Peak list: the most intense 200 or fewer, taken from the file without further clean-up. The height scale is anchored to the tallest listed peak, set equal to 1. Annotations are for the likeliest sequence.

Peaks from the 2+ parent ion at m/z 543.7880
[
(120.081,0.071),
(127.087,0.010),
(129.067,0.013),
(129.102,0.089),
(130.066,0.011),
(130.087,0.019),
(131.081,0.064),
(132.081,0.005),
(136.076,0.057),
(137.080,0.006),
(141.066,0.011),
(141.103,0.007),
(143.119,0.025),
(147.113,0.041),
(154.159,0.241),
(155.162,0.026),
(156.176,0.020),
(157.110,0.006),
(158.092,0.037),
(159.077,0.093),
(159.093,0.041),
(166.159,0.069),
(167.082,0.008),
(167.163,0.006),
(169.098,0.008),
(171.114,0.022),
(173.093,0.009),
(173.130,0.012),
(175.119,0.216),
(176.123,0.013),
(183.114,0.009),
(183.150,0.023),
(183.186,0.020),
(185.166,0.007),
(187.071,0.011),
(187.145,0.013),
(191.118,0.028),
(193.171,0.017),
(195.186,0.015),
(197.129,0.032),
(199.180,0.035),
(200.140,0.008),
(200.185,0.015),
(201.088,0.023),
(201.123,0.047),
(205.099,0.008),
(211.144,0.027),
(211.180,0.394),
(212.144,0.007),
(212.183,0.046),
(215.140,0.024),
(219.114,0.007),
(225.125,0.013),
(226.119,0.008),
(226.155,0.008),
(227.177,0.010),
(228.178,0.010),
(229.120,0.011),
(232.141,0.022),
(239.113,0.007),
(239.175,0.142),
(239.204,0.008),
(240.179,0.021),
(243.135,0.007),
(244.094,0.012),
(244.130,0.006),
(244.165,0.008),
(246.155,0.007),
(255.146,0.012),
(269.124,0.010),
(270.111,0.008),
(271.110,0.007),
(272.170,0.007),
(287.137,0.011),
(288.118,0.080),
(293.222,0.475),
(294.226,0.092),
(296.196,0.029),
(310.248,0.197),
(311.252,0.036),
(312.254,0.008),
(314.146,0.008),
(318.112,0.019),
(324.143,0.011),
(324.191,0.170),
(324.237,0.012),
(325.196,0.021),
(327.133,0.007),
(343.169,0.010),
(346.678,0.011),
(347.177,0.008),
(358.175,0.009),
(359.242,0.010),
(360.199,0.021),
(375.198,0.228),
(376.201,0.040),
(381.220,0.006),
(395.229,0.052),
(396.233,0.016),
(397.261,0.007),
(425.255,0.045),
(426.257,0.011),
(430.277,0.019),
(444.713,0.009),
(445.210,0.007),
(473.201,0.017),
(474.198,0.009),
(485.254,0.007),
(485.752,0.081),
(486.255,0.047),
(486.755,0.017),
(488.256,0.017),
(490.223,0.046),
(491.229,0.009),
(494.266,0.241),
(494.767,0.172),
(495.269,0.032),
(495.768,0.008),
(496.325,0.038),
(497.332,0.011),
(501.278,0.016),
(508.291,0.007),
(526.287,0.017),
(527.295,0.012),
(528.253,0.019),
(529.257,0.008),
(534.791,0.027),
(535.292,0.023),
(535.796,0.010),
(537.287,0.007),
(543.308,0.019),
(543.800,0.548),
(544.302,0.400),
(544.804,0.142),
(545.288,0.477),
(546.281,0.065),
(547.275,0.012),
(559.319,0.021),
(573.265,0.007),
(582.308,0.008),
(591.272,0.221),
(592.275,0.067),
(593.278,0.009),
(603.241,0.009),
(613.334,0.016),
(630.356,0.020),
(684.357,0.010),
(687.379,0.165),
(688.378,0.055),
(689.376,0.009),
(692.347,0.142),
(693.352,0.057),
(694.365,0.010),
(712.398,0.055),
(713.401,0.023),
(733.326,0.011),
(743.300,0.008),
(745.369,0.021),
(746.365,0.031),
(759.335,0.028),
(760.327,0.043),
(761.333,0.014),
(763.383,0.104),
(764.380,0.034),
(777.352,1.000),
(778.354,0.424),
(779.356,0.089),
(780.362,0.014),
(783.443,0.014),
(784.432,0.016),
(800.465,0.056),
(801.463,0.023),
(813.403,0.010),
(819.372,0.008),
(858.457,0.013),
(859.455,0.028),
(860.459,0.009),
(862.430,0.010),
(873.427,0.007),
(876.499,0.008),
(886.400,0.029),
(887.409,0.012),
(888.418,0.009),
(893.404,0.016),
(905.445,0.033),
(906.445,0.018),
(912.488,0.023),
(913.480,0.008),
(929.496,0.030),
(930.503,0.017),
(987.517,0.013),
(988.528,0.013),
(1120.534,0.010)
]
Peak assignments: 120.08 (Imm-F), 157.11 (y1-18), 158.09 (y1-17), 175.12 (y1), 176.12 (y1 iso1), 197.13 (a2), 225.13 (b2), 232.14 (y2), 296.20 (a3), 324.19 (b3), 325.20 (b3 iso1), 343.17 (y3-17), 346.68 (y6(2+)), 347.18 (y6(2+) iso1), 360.20 (y3), 395.23 (b4), 396.23 (b4 iso1), 488.26 (y4), 528.25 (y5-17), 692.35 (y6), 693.35 (y6 iso1), 763.38 (y7), 764.38 (y7 iso1)
Peptide: [Gln->pyro-Glu]-QIVAFGQQGR
Estimated confidence: 0.99
Formula: C48H75N15O14; Mass error: -0.3 ppm; Explained intensity: 11%; Source protein: Complement C4B (Chido/Rodgers blood group) (LOC127366977, A0A8C4ES51); Location: 1078-1087; Measured neutral mass: 1085.561 Da
Likely co-fragmented peptide: SAEIGAEALAR/2 at m/z 544.29, with 159.08 (b2), 246.16 (y2), 288.12 (b3), 359.24 (y3), 430.28 (y4), 529.26 (b6), 559.32 (y5), 630.36 (y6), 687.38 (y7), 800.47 (y8)

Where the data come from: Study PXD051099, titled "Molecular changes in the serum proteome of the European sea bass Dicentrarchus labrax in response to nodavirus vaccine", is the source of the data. Sample origin: Dicentrarchus labrax. The sample: material: blood serum. Digestion protease: trypsin. Spectrometer: Orbitrap Exploris 480.